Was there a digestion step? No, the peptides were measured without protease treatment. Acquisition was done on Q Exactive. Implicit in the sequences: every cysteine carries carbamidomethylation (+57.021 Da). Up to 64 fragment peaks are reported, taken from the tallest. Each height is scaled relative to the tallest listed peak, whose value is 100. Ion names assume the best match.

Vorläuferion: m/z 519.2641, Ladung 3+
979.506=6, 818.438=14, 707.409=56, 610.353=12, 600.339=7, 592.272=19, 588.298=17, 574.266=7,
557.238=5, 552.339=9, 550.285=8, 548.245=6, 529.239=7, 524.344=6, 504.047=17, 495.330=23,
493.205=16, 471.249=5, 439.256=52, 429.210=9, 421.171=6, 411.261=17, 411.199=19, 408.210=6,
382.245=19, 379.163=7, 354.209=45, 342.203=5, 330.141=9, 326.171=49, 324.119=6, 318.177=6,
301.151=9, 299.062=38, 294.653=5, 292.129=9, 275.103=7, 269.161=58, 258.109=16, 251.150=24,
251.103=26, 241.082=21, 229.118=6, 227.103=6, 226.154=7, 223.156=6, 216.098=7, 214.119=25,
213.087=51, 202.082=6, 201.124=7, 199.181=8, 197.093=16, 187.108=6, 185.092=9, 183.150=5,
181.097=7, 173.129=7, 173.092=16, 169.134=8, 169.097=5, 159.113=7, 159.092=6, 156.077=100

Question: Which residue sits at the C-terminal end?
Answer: The residue is histidine (H).

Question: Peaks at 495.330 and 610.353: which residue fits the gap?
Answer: The gap amounts to 115.023; the matching residue is aspartate (D) at residue mass 115.027.

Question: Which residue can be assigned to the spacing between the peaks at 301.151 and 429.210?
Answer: gap=128.059; residue=glutamine (Q); residue mass=128.059

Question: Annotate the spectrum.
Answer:
- y1, 156.077
- y2, 269.161
- y3, 382.245
- y4, 495.330
- y5, 610.353
- y6, 707.409
- y6++, 354.209
- b2, 214.119
- b3, 301.151
- b4, 429.210
- b5, 592.272
- y2-H2O, 251.150
- y7-H2O, 818.438
- b2-NH3, 197.093
- b4-H2O, 411.199
- b5-H2O, 574.266
- internal PD-CO, 185.092
- internal DI-CO, 201.124
- internal NS, 202.082
- internal PD, 213.087
- internal SQ, 216.098
- internal EP, 227.103
- internal DI, 229.118
- internal QE, 258.109
- internal QY, 292.129
- internal PDI, 326.171
- internal NSQ, 330.141
- internal DII, 342.203
- internal SQY, 379.163
- internal YQE, 421.171
- internal PDII, 439.256
- internal NSQY, 493.205
- internal PDIII, 552.339

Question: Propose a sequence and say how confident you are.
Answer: {"VNSQYQEPDIIIH": "99%"}

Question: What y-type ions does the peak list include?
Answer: y1, y2, y3, y4, y5 and y6.

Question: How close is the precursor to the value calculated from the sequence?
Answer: The mass error is +1.7 ppm, as the calculated m/z is 519.2632.